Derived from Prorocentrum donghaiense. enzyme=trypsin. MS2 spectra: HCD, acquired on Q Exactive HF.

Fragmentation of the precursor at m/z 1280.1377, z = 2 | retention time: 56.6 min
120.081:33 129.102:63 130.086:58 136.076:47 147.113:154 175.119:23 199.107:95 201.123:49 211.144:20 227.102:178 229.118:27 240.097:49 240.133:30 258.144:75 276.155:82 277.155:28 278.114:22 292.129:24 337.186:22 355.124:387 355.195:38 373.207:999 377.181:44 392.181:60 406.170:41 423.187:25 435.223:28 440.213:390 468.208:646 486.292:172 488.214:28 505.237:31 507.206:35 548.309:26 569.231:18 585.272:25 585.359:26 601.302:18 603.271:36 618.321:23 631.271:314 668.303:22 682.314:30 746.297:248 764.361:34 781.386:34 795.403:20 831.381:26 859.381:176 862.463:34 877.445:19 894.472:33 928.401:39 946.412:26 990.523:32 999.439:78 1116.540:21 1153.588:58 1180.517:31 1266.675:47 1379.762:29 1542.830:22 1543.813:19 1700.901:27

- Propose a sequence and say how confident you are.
  #1 [Gln->pyro-Glu]-QQDLYDISAYILYQNYVIPEK (very strong)

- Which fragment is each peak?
  147.11 y1; 276.16 y2; 373.21 y3; 486.29 y4; 585.36 y5; 862.46 y7; 990.52 y8; 1153.59 y9; 1266.68 y10; 1379.76 y11; 1542.83 y12; 1700.90 y14; 240.10 b2; 355.12 b3; 468.21 b4; 631.27 b5; 746.30 b6; 859.38 b7; 946.41 b8; 1180.52 b10; 129.10 y1-H2O; 130.09 y1-NH3; 258.14 y2-H2O; 355.20 y3-H2O; 928.40 b8-H2O; 999.44 b9-H2O; 440.21 a4; 199.11 internal PE-CO; 201.12 internal IS; 211.14 internal IP; 227.10 internal PE; 229.12 internal DL; 277.16 internal LY; 278.11 internal NY; 292.13 internal YQ; 377.18 internal NYV; 392.18 internal DLY; 406.17 internal YQN; 435.22 internal ISAY; 505.24 internal QNYV; 507.21 internal DLYD; 569.23 internal YQNY; 136.08 imm. Y

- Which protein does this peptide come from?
  Cytochrome c domain-containing protein (PCOR1329_LOCUS33126, A0ABN9SW50, Prorocentrum cordatum), residues 349 to 369; the same sequence is also encoded elsewhere (other genes: 5).